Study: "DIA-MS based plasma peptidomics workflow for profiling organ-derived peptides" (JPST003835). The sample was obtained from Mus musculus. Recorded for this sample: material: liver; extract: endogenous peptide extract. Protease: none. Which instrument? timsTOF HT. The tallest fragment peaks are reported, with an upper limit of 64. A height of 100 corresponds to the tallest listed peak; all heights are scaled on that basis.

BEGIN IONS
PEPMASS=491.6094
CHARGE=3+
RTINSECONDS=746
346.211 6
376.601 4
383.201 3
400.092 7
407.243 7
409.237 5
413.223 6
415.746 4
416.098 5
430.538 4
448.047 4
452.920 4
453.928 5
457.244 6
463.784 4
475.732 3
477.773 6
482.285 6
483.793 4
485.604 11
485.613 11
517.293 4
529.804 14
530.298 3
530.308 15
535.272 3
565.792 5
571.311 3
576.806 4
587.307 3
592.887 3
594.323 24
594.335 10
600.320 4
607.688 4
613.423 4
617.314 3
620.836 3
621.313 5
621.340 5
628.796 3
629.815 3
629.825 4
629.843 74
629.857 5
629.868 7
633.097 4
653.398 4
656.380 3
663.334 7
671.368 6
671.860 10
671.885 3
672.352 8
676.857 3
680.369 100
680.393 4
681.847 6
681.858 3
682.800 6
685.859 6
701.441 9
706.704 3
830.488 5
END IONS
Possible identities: {"LTAEDIEKARQAK": "firm"}
Mods: none
Molecular formula: C62H109N19O22
Calculated monoisotopic mass: 1471.7995 Da
Mass error: +4.7 ppm
Cleavages seen: 7 of 12
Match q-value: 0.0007
Protein: Atypical kinase COQ8A, mitochondrial (Coq8a, Q60936)
Residues: 170-182
Species: Mus musculus
Measured neutral mass: 1471.806 Da
Fragment assignments: 346.211 (y3), 415.746 (y7^2), 463.784 (y8-NH3^2), 485.604 (prec-H2O^3), 529.804 (y9^2), 530.308 (y9^2 iso1), 594.323 (y10^2), 620.836 (y11-H2O^2), 621.340 (y11-NH3^2), 629.843 (y11^2), 671.368 (y12-H2O^2), 671.860 (y12-NH3^2), 680.369 (y12^2), 701.441 (y6), 830.488 (y7)